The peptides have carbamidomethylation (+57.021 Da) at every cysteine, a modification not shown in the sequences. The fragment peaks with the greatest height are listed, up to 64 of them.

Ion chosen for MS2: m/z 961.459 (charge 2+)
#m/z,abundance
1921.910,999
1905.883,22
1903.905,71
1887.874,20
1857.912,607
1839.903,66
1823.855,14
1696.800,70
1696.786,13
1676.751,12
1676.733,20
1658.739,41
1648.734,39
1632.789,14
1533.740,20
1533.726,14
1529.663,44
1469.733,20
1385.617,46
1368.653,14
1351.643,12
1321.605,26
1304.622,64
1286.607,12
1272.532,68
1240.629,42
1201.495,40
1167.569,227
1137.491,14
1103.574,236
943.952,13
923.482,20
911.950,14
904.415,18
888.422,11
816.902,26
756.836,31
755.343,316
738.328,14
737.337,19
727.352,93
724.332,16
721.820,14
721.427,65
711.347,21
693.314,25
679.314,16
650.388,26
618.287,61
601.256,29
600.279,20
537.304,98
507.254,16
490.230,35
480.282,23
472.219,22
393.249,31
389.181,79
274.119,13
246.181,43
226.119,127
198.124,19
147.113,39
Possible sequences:
1) PQYTQHPM[Oxidation]SDAIGSFVK (0.99)
Calculated monoisotopic mass: 1920.9040 Da
Explained intensity: 75%
Bonds covered: 13 of 16
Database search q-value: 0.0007
Protein: Nucleoporin POM33 (SMACR_00774, A0A8S8ZVA8)
Location: 159-175
Taxon: Sordaria macrospora
Fragment assignments: 147.113 = y1, 246.181 = y2, 393.249 = y3, 480.282 = y4, 537.304 = y5, 650.388 = y6, 721.427 = y7, 923.482 = y9, 1167.569 = y11, 1304.622 = y12, 1533.740 = y14, 1696.800 = y15, 226.119 = b2, 389.181 = b3, 490.230 = b4, 618.287 = b5, 755.343 = b6, 1201.495 = b10, 601.256 = b10²⁺, 1272.532 = b11, 1385.617 = b12, 693.314 = b12²⁺, 721.820 = b13²⁺, 1529.663 = b14, 1676.733 = b15, 1103.574 = y11-CH4SO, 1240.629 = y12-CH4SO, 1286.607 = y12-H2O, 1469.733 = y14-CH4SO, 904.415 = y16-NH3²⁺, 472.219 = b4-H2O, 600.279 = b5-H2O, 737.337 = b6-H2O, 738.328 = b6-NH3, 1137.491 = b10-CH4SO, 1658.739 = b15-H2O, 198.124 = a2, 727.352 = a6, 1648.734 = a15, 1921.910 = parent

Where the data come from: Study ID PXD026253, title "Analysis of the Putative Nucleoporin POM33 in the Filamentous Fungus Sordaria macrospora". The sample was prepared from Sordaria macrospora. Experimental condition: material: mycelium; medium: biomalt maize medium (BMM), liquid; time: 3 days growth; extract: anti-TagRFP-T pulldown, in-gel tryptic digest. The protease here was trypsin. The peptides were measured on Q Exactive HF. Charge deconvolution was applied to those fragments whose charge was readable.